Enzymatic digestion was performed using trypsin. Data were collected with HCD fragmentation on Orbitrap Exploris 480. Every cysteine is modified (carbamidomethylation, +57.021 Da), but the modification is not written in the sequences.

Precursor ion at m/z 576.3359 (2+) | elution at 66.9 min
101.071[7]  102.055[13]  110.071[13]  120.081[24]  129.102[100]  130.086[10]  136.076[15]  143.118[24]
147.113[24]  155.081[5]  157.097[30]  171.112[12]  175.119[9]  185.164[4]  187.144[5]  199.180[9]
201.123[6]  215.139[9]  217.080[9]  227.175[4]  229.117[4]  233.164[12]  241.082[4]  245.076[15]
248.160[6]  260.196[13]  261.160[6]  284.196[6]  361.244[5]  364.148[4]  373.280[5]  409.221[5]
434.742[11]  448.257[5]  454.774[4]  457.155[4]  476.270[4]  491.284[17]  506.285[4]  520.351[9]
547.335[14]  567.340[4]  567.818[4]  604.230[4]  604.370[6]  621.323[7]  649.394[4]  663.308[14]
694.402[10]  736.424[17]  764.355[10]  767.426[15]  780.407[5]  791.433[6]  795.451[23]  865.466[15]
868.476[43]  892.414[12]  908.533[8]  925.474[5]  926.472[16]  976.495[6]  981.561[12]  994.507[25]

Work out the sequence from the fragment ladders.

The precursor ion (m/z 576.3359, charge 2+) has a neutral mass of 1150.657 Da.

y ions read from the C-terminal end; the starting point is water plus a proton (19.018):
y1 147.113: +128.095 = K
y2 248.160: +101.047 = T
y3 361.244: +113.084 = L/I
y4 476.270: +115.026 = D
y5 604.370: +128.100 = K
y6 767.426: +163.056 = Y
y7 868.476: +101.050 = T
y8 981.561: +113.085 = L/I
Subtract the last y ion from the whole peptide (MH+): 170.10 = a gap, perhaps A + V, or G + L/I

From a start of one proton (1.007), the b ions read from the N-terminal end:
b2 171.112: +170.105 = a gap, perhaps A + V, or G + L/I
b3 284.196: +113.084 = L/I
b 791.433: +507.237 = an unread stretch
Taking water and the last b ion from MH+ leaves 342.22 = an unread stretch

So far the sequence reads [170.105 Da]LTYKDLTK, with masses in place of the unread parts. Mass does not tell L from I, so L stands for either.

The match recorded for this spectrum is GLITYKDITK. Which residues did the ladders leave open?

170.105: GL, 170.106 by calculation
The whole peptide comes to 1150.660 Da, against 1150.657 measured.

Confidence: 0.99
Matched peaks: 129.102 = y1-H2O, 130.086 = y1-NH3, 136.076 = imm. Y, 143.118 = a2, 147.113 = y1, 171.112 = b2, 248.160 = y2, 284.196 = b3, 361.244 = y3, 434.742 = y7^2+, 476.270 = y4, 491.284 = y8^2+, 567.818 = prec-NH3^2+, 604.370 = y5, 767.426 = y6, 791.433 = b7, 868.476 = y7, 981.561 = y8